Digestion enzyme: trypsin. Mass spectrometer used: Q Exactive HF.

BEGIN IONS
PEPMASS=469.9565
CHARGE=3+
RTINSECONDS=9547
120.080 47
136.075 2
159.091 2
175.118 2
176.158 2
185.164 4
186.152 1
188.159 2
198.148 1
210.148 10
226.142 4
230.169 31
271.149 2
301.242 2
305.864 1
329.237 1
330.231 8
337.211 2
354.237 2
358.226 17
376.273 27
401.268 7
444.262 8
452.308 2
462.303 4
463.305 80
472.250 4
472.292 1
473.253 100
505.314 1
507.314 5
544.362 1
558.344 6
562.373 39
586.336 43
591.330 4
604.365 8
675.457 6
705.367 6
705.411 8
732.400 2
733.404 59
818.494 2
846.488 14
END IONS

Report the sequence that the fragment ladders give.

The precursor m/z of 469.9565 at charge 3+ translates to a neutral mass of 1406.848 Da.

From a start of water plus a proton (19.018), the y ions read from the C-terminal end:
y1 376.273: +357.255 = K(+229.16)
y2 463.305: +87.032 = S
y3 562.373: +99.068 = V
y4 675.457: +113.084 = L/I
Difference between MH+ and the last y ion: 732.40 = a gap (residues unknown)

Starting from a proton (1.007), the b series reads from the N-terminus:
b1 358.226: +357.219 = Q with the terminal +229.16
b2 473.253: +115.027 = D
b3 586.336: +113.083 = L/I
b4 733.404: +147.068 = F
b5 846.488: +113.084 = L/I
Subtracting water and the last b ion from MH+: 543.36 = a mass that would fit K(+229.16) + W

The peptide matched here is (tmt)-QDLFIVSK(tmt); its mass is calculated as 1406.854 Da. Note that the steps do not separate L from I.

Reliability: 99%
Peak labels:
376.273,y1
463.305,y2
562.373,y3
675.457,y4
358.226,b1
473.253,b2
586.336,b3
733.404,b4
846.488,b5
544.362,y3-H2O
330.231,a1
558.344,a3
705.411,a4
818.494,a5
120.080,imm F
230.169,tag ion